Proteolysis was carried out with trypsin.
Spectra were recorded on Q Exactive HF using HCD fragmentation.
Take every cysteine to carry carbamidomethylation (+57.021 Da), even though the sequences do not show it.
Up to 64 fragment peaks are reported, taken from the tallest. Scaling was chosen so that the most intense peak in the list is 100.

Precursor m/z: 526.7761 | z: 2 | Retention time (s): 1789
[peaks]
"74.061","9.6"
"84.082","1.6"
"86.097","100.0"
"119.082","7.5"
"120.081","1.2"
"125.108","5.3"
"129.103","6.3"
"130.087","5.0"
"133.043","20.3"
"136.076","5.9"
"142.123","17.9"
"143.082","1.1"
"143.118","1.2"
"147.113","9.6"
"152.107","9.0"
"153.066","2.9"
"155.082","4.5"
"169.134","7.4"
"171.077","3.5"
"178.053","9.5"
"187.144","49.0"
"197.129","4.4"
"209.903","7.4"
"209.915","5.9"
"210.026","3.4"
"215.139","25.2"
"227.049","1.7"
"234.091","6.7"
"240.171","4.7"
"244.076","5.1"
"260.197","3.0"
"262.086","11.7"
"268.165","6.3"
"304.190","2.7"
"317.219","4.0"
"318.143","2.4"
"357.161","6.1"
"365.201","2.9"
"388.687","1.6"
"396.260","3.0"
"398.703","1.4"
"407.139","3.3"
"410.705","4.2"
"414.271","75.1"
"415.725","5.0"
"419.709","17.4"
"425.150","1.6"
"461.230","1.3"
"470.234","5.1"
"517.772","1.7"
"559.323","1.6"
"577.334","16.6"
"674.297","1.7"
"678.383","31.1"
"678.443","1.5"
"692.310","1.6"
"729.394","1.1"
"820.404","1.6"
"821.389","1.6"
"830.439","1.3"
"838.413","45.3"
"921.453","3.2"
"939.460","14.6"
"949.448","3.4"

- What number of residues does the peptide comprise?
  9 amino acid residues.

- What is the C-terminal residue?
  It is lysine (K).

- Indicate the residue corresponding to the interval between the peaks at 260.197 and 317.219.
  Observed 57.022, residue mass 57.021, matched to glycine (G).

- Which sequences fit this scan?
  * LTCTYPGIK (99%)

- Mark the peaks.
  y1 147.11 | y2 260.20 | y3 317.22 | y4 414.27 | y5 577.33 | y6 678.38 | y7 838.41 | y7++ 419.71 | y8 939.46 | y8++ 470.23 | b2 215.14 | y1-H2O 129.10 | y1-NH3 130.09 | y4-H2O 396.26 | y7-H2O 820.40 | y7-NH3 821.39 | y7-H2O++ 410.71 | y8-H2O 921.45 | y8-H2O++ 461.23 | b2-H2O 197.13 | b3-H2O 357.16 | a2 187.14 | p-H2O++ 517.77 | PG internal 155.08 | TC-CO internal 234.09 | TC-H2O internal 244.08 | TC internal 262.09 | PGI internal 268.17 | YPG internal 318.14 | CTY-H2O internal 407.14 | CTY internal 425.15 | imm. T 74.06 | imm. K-NH3 84.08 | imm. L/I 86.10 | imm. C(cam) 133.04 | imm. Y 136.08